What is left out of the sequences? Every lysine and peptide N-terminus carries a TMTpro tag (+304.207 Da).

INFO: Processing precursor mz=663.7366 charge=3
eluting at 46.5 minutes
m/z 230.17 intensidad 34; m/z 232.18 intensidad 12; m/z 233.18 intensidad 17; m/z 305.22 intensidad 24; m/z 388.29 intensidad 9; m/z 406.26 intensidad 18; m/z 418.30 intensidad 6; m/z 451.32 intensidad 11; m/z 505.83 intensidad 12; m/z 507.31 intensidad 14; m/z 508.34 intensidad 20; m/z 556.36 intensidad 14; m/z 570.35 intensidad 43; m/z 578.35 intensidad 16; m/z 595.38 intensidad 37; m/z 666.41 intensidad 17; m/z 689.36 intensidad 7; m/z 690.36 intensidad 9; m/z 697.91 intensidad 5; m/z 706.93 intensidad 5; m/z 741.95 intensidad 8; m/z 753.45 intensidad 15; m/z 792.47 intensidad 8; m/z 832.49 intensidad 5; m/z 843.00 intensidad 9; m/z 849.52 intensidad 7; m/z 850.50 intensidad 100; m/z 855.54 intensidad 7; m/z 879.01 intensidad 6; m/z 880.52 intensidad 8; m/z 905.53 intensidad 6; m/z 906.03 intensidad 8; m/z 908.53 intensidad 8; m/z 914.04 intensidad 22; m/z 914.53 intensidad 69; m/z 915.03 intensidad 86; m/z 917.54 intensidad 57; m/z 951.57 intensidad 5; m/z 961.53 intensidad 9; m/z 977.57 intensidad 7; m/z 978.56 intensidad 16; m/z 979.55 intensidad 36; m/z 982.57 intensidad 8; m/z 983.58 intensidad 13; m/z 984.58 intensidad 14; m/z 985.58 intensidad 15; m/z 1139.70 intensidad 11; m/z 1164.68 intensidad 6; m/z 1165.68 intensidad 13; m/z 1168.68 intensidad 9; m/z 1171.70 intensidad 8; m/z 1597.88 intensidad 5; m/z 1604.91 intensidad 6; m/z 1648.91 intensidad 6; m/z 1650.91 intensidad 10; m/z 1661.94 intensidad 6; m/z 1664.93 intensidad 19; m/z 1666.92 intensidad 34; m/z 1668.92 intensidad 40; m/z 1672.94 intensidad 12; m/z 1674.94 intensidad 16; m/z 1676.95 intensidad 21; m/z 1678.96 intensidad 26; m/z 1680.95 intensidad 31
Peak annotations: y_1 +K = 451.32; y_2 +G = 508.34; y_3 +S = 595.38; y_4 +A = 666.41; y_5 +S = 753.45; y_6 +P = 850.50; y_7 +E = 979.55; y_9++ +AK = 741.95; y_10++ +T = 792.47; b_1 +T = 406.26; b_2 +T = 507.31; b_3 +A = 578.35; b_4++ +K = 505.83; b_5 +E = 1139.70; b_5++ = 570.35; b_8++ +PSA = 697.91; y_6-H2O = 832.49; y_7-H2O = 961.53; whole tag = 305.22
What it could be:
* TTAKEPSASGK (99%)
Elemental formula: C68[13C]21H152N16[15N]6O27
Monoisotopic mass: 1988.1724 Da
Error: +7.8 ppm
Bond coverage: 10 of 10
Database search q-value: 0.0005
Source protein: A-type potassium channel modulatory protein DPP6 (Dpp6, Q80VM5)
Taxon: Mus musculus
Residues whose order the peaks leave open: none

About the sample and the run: Source organism: Mus musculus. Sample details: run type: fraction series; material: hippocampus; fraction: 6. Peptides were generated by digestion with trypsin. MS2 spectra: HCD, acquired on Orbitrap Exploris 480.